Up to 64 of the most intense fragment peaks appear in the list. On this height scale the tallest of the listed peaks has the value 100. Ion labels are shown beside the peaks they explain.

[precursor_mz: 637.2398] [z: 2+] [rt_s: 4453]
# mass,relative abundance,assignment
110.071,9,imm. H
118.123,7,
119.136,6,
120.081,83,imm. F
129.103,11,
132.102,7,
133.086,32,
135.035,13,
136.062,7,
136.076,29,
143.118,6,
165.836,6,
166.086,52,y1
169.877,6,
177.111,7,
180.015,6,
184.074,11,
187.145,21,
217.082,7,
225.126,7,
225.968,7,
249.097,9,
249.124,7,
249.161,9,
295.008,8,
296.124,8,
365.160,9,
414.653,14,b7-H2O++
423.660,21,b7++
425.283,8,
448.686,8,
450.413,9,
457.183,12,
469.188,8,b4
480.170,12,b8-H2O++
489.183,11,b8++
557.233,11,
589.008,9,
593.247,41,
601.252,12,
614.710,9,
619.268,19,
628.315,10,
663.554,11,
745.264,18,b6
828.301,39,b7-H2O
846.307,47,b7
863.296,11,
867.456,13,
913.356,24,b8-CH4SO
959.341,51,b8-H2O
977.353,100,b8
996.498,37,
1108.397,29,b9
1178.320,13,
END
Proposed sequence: MEHAM[Oxidation]ETMMF
How sure: strong, 95%
Molecular formula: C52H80N12O17S4
Monoisotopic mass: 1272.4647 Da
Share of listed intensity explained: 52%
Backbone bonds with an ion: 5 of 9
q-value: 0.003
Protein match: Protein S100-A10 (S100A10, P60903)
Position in protein: 5-14
Species: Homo sapiens
Neutral mass: 1272.465 Da
Order not shown by the fragments: M1-A4, M5-E6

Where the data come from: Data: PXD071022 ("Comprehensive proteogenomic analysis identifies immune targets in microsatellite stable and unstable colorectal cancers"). Species sampled: Homo sapiens. Sample details: material: primary tumor tissue (rectum); clinical group: rectum adenocarcinoma; extract: HLA class I peptides (W6/32 immunoprecipitation). Data were acquired on peptides that had not been treated with a protease. Acquisition was done on Orbitrap Ascend.